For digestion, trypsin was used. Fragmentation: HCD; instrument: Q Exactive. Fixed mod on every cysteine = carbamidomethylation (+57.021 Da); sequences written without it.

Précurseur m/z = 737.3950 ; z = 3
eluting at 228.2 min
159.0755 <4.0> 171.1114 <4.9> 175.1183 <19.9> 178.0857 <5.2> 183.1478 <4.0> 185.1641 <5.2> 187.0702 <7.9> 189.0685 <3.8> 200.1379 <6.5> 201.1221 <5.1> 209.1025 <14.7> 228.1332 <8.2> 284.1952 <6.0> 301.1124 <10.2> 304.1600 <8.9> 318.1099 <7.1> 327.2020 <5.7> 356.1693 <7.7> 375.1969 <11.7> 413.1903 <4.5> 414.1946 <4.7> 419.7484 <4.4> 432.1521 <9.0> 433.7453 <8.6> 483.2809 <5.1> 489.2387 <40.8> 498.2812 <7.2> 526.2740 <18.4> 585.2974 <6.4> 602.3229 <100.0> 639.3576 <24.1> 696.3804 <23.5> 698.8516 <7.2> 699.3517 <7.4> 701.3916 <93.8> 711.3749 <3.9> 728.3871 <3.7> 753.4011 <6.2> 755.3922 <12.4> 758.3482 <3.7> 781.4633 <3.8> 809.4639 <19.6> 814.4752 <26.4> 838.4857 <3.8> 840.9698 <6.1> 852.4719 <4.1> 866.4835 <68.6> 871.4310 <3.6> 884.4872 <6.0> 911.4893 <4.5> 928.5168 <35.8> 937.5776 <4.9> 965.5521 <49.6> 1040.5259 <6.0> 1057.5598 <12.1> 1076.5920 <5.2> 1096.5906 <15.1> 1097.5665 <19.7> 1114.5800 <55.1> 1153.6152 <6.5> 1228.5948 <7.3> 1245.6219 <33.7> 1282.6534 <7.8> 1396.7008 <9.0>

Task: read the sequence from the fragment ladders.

The precursor ion (m/z 737.3950, charge 3+) has a neutral mass of 2209.163 Da.

We read the y series from the C-terminus, starting from water plus a proton (19.018):
y1 175.1183: +156.1005 = R
y2 304.1600: +129.0417 = E
y3 375.1969: +71.0369 = A
y4 489.2387: +114.0418 = N
y5 602.3229: +113.0842 = L/I
y6 701.3916: +99.0687 = V
y7 814.4752: +113.0836 = L/I
y8 928.5168: +114.0416 = N
y9 1057.5598: +129.0430 = E
y10 1114.5800: +57.0202 = G
y11 1245.6219: +131.0419 = M
From the last y ion up to MH+: 964.55 = an open gap

Reading the b ions from the N-terminus, with a proton (1.007) as the start:
b2 209.1025: +208.0952 = a gap that fits A + H (order open)
b3 356.1693: +147.0668 = F
b4 413.1903: +57.0210 = G
b5 526.2740: +113.0837 = L/I
b6 639.3576: +113.0836 = L/I
b7 696.3804: +57.0228 = G
b8 809.4639: +113.0835 = L/I
b9 866.4835: +57.0196 = G
b10 965.5521: +99.0686 = V
b11 1096.5906: +131.0385 = M
b12 1153.6152: +57.0246 = G
b13 1282.6534: +129.0382 = E
b14 1396.7008: +114.0474 = N

Sequence with mass gaps: <208.0952>FGLLGLGVMGENLVLNAER. Each L may be isoleucine.

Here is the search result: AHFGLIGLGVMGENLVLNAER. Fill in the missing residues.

Gap 208.0952 -> AH (208.096)
The peptide's calculated mass is 2209.168 Da.

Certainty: 99%
Explained peaks:
y1	175.1183
y2	304.1600
y3	375.1969
y4	489.2387
y5	602.3229
y6	701.3916
y7	814.4752
y8	928.5168
y9	1057.5598
y10	1114.5800
y11	1245.6219
b2	209.1025
b3	356.1693
b4	413.1903
b5	526.2740
b6	639.3576
b7	696.3804
b8	809.4639
b9	866.4835
b9++	433.7453
b10	965.5521
b10++	483.2809
b11	1096.5906
b12	1153.6152
b13	1282.6534
b14	1396.7008
b14++	698.8516
b15++	755.3922
y5-NH3	585.2974
y8-NH3	911.4893
y9-NH3	1040.5259
y11-NH3	1228.5948
b17-H2O++	852.4719
a5	498.2812
a8	781.4633
a9	838.4857
internal GE-CO	159.0755
internal GL	171.1114
internal GE	187.0702
internal MG	189.0685
internal NL-CO	200.1379
internal NL	228.1332
internal GLI	284.1952
internal GEN	301.1124
internal MGE	318.1099
internal NLV	327.2020
internal GENL	414.1946
internal MGEN	432.1521
b14++ M+1	699.3517